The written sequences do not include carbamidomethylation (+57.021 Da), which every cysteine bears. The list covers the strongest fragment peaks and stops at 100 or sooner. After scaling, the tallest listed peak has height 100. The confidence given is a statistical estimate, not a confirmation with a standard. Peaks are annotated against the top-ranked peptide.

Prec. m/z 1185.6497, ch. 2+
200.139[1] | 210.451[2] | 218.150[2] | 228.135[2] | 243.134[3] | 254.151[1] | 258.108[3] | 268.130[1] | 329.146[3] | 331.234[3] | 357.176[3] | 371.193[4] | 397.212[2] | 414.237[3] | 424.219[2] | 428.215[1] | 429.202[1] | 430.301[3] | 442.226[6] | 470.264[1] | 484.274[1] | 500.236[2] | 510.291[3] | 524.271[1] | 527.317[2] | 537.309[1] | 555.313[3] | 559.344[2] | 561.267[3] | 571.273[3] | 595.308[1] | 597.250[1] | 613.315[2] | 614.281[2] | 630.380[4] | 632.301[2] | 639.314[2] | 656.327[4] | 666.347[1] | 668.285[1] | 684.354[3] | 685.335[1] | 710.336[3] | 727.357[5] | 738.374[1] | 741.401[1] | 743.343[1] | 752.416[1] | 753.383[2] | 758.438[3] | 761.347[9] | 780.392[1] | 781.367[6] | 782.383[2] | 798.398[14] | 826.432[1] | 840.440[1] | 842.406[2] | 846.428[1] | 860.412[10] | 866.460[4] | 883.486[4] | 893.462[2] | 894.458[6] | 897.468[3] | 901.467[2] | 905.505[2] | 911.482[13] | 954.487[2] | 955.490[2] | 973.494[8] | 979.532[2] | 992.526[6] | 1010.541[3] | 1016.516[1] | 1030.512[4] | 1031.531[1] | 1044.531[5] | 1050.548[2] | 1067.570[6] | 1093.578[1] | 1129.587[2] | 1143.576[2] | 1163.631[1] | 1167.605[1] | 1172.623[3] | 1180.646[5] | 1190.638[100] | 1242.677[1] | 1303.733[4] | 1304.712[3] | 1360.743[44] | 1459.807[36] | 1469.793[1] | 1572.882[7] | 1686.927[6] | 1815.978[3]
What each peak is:
200.139: y2-H2O
218.150: y2
228.135: int NI
243.134: int EL
258.108: int AGE
329.146: int QAE
331.234: y3
357.176: int LEN
371.193: int AGEL
414.237: a5
424.219: b5-H2O
428.215: int QAEV
430.301: y4
442.226: b5
527.317: a6
537.309: b6-H2O
555.313: b6
559.344: y5
561.267: int PTSFQ
630.380: y6
632.301: int PTSFQA
666.347: b7-H2O
684.354: b7
758.438: y7
780.392: b8-H2O
781.367: b8-NH3
798.398: b8
883.486: a9
893.462: b9-H2O
894.458: b9-NH3
905.505: y8
911.482: b9
992.526: y9
1010.541: b10
1050.548: b11-NH3
1067.570: b11
1093.578: y10
1163.631: b12-NH3
1172.623: y11-H2O
1180.646: b12
1190.638: y11
1303.733: y12
1360.743: y13
1459.807: y14
1572.882: y15
1686.927: y16
1815.978: y17
Suggested sequence: LAAGELENIVGIPTSFQAEVLAK
Conf.: very high, 99%
Modified residues: none
Molecular formula: C107H176N26O34
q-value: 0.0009
Protein: Ribose-5-phosphate isomerase A (rpiA, B1XL11)
Residues: 44-66
Precursor neutral mass: 2369.285 Da
Residues whose order the peaks leave open: L1-E5, A22-K23

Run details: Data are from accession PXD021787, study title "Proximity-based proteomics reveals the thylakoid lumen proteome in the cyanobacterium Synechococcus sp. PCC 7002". Species in the dataset: Synechococcus sp. and Picosynechococcus sp. PCC 7002. The proteins had been digested by trypsin. The mass spectrometer used for acquisition was Q Exactive HF-X. These are deconvoluted peaks, so an ion of higher charge, the precursor included, can appear at its 1+ m/z.